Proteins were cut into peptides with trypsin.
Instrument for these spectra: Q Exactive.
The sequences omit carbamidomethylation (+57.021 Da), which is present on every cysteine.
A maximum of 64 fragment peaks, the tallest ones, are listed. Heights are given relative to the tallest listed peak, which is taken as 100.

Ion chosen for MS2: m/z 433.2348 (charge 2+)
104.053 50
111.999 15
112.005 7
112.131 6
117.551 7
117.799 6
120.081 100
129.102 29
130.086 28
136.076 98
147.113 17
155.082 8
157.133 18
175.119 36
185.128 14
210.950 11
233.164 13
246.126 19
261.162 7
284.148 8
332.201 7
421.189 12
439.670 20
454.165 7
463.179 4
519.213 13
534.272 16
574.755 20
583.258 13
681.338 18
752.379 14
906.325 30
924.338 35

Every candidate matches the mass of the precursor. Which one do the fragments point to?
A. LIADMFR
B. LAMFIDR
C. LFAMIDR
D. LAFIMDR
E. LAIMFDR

D fits best. The matched b and y ions number 2 for A, 4 for B, 5 for C, 7 for D and 4 for E.

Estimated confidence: 0.98
Ions assigned: y1 = 175.119, y3 = 421.189, y4 = 534.272, y5 = 681.338, y6 = 752.379, b2 = 185.128, b3 = 332.201, a2 = 157.133, internal FI-CO = 233.164, internal FI = 261.162, immonium M = 104.053, immonium F = 120.081